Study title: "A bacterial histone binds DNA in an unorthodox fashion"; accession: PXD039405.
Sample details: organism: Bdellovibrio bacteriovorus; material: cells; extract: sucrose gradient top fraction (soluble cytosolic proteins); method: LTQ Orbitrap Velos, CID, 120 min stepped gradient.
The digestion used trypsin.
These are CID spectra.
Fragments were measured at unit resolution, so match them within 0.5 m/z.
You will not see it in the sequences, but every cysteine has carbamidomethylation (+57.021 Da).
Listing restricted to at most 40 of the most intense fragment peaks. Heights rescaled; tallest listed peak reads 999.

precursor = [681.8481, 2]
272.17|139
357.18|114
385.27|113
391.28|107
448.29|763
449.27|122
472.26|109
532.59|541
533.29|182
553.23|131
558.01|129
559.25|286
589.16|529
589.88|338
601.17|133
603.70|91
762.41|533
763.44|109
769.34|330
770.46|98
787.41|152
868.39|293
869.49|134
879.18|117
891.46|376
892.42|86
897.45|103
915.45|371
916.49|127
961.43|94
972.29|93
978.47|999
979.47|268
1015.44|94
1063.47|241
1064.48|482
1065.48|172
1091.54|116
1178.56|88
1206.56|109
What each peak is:
y3+ +PFK	391.28
y4+ +G	448.29
y7+ +SVQ	762.41
y8+ +E	891.46
y9+ +S	978.47
y10+ +I	1091.54
y11+ +D	1206.56
b3+ +GVD	272.17
b4+ +I	385.27
b5+ +S	472.26
b6+ +E	601.17
b8+ +SV	787.41
b9+ +Q	915.45
y5-NH3+	559.25
y9-NH3+	961.43
b8-H2O+	769.34
b9-H2O+	897.45
a4+	357.18
y4+ 13C	449.27
y7+ 13C	763.44
b8-H2O+ 13C	770.46
y8+ 13C	892.42
b9+ 13C	916.49
y9+ 13C	979.47
Best match: GVDISESVQGPFK (prob. 0.99)
PTMs: none; Theoretical neutral mass: 1361.6827 Da; Matched intensity: 61%; Protein's organism: Bdellovibrio bacteriovorus; Observed mass: 1361.682 Da